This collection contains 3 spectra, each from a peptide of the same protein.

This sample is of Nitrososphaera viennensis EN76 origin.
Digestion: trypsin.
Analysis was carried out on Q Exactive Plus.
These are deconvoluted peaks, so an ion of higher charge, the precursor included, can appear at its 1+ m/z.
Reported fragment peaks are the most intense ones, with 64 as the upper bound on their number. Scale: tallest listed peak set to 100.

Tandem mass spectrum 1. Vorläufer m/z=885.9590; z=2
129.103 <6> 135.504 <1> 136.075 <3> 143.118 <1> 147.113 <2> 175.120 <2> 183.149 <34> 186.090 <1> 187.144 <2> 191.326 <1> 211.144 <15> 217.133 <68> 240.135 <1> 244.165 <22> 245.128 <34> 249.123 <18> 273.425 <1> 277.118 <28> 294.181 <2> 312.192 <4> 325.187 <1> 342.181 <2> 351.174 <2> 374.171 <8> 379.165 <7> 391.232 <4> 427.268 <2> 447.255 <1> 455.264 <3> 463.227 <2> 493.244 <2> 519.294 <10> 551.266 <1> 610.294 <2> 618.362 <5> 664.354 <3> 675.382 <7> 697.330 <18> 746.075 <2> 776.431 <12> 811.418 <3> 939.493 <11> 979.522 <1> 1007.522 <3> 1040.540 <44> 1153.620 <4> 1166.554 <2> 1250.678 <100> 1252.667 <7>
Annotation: 147.113 [y1] | 244.165 [y2] | 391.232 [y3] | 519.294 [y5] | 618.362 [y6] | 675.382 [y7] | 776.431 [y8] | 939.493 [y9] | 1040.540 [y10] | 1153.620 [y11] | 1250.678 [y12] | 277.118 [b2] | 374.171 [b3] | 129.103 [y1-H2O] | 249.123 [a2] | 183.149 [int. PI-CO] | 211.144 [int. PI] | 217.133 [int. PF-CO] | 245.128 [int. PF] | 294.181 [int. PIT-H2O] | 312.192 [int. PIT] | 342.181 [int. PFP] | 455.264 [int. PFPI] | 136.075 [immonium Y]
Sequences that fit:
* FEPFPITYTGVGAFPK (prob. 99%)

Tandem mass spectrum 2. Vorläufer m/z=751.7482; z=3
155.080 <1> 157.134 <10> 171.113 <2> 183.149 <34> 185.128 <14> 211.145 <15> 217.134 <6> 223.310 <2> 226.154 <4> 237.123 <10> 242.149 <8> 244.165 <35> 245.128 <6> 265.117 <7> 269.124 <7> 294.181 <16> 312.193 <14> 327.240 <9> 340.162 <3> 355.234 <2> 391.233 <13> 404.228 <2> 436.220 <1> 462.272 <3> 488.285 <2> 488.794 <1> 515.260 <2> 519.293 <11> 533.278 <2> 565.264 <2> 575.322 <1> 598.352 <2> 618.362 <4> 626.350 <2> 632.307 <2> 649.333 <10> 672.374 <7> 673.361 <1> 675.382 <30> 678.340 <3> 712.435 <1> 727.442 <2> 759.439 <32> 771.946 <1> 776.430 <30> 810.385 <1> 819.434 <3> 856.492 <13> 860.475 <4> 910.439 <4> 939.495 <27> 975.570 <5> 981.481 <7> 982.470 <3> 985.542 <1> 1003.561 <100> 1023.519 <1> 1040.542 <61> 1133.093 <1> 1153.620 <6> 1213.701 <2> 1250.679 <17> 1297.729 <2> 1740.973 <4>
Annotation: 244.165 [y2] | 391.233 [y3] | 462.272 [y4] | 519.293 [y5] | 618.362 [y6] | 675.382 [y7] | 776.430 [y8] | 939.495 [y9] | 1040.542 [y10] | 1153.620 [y11] | 1250.679 [y12] | 185.128 [b2] | 242.149 [b3] | 355.234 [b4] | 759.439 [b7] | 856.492 [b8] | 1003.561 [b9] | 1213.701 [b11] | 226.154 [y2-H2O] | 1023.519 [y10-NH3] | 985.542 [b9-H2O] | 598.352 [b11-H2O(2+)] | 1297.729 [b12-NH3] | 157.134 [a2] | 327.240 [a4] | 975.570 [a9] | 171.113 [int. GI] | 183.149 [int. PI-CO] | 211.145 [int. PI] | 217.134 [int. PF-CO] | 237.123 [int. TY-CO] | 245.128 [int. PF] | 265.117 [int. TY] | 294.181 [int. PIT-H2O] | 312.193 [int. PIT]
Sequences that fit:
* LAGIKFEPFPITYTGVGAFPK (prob. 99%)

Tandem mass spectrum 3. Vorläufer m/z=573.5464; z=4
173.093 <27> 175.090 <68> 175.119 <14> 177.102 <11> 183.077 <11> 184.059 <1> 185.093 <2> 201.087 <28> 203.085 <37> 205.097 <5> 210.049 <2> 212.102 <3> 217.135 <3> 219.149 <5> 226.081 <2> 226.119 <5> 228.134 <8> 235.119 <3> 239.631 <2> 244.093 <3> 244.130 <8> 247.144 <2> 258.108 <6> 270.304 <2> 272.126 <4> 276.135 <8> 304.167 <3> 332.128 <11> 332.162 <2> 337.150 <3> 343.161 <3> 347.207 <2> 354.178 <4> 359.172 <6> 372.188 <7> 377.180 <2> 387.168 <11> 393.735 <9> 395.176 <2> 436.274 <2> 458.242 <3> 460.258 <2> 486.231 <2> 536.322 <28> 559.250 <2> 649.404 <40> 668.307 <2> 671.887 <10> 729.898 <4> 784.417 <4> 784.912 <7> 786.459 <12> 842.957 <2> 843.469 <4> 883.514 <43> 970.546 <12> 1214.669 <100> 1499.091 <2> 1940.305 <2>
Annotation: 175.119 [y1] | 536.322 [y4] | 649.404 [y5] | 786.459 [y6] | 393.735 [y6(2+)] | 883.514 [y7] | 970.546 [y8] | 1214.669 [y10] | 671.887 [y11(2+)] | 842.957 [y14(2+)] | 203.085 [b2] | 332.128 [b3] | 784.417 [y13-H2O(2+)] | 784.912 [y13-NH3(2+)] | 175.090 [a2] | 173.093 [int. AE-CO] | 177.102 [int. GF-CO] | 183.077 [int. AE-H2O] | 185.093 [int. SP] | 201.087 [int. AE] | 205.097 [int. GF] | 219.149 [int. FV-CO] | 228.134 [int. VQ] | 235.119 [int. PH] | 244.093 [int. QD] | 244.130 [int. DK] | 247.144 [int. FV] | 258.108 [int. EAG] | 272.126 [int. AEA] | 276.135 [int. AGF] | 304.167 [int. GFV] | 332.162 [int. PFS] | 343.161 [int. VQD] | 372.188 [int. QDK] | 460.258 [int. KPFS]
Sequences that fit:
* MAEAGFVQDKPFSPHLTIFR (prob. 99%)

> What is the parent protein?
RNA 2',3'-cyclic phosphodiesterase (NVIE_2576, A0A060HTK6).

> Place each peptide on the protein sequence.
LAGIKFEPFPITYTGVGAFPK (62-82), FEPFPITYTGVGAFPK (67-82), MAEAGFVQDKPFSPHLTIFR (112-131).

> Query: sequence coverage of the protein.
They cover 41 of 185 residues (22%).